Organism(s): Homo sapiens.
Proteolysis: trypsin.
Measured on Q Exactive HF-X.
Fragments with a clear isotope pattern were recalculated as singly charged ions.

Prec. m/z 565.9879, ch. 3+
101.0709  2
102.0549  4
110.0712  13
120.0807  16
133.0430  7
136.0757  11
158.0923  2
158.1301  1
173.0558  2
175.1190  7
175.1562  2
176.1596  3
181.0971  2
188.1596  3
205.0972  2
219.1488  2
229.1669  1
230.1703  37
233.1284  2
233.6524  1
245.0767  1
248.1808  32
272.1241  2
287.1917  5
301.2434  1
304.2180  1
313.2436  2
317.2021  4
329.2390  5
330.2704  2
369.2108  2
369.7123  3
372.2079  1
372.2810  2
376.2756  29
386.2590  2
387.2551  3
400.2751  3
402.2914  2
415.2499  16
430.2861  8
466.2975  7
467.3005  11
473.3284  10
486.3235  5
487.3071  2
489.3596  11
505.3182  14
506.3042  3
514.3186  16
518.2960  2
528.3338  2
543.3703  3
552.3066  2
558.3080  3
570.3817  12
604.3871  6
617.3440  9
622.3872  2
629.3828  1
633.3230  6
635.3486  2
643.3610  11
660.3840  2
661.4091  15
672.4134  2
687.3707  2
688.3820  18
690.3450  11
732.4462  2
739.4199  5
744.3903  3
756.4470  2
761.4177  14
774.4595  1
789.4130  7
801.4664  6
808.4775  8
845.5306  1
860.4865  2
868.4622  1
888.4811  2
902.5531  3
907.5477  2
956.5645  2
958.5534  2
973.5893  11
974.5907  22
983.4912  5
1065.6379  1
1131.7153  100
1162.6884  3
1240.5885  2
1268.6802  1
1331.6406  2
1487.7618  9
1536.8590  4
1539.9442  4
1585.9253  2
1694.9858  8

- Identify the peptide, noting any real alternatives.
  C(+57.02)K(+229.16)DGVVFGVEK(+229.16), 0.99

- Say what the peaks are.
  y1: 376.2756
y2: 505.3182
y3: 604.3871
y4: 661.4091
y5: 808.4775
y6: 907.5477
b2: 518.2960
b3: 633.3230
b4: 690.3450
b5: 789.4130
b6: 888.4811
y2-H2O: 487.3071
a1: 133.0430
a5: 761.4177
a6: 860.4865
Imm-E: 102.0549
Imm-F: 120.0807
tag ion: 230.1703

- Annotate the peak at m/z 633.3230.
  For m/z 633.3230, the assignment is b3: the first 3 residues (CKD), charge 1+.

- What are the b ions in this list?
  b2, b3, b4, b5 and b6.

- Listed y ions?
  y1, y2, y3, y4, y5 and y6.

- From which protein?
  Proteasome subunit alpha type-3 (PSMA3, P25788), residues 42 to 52.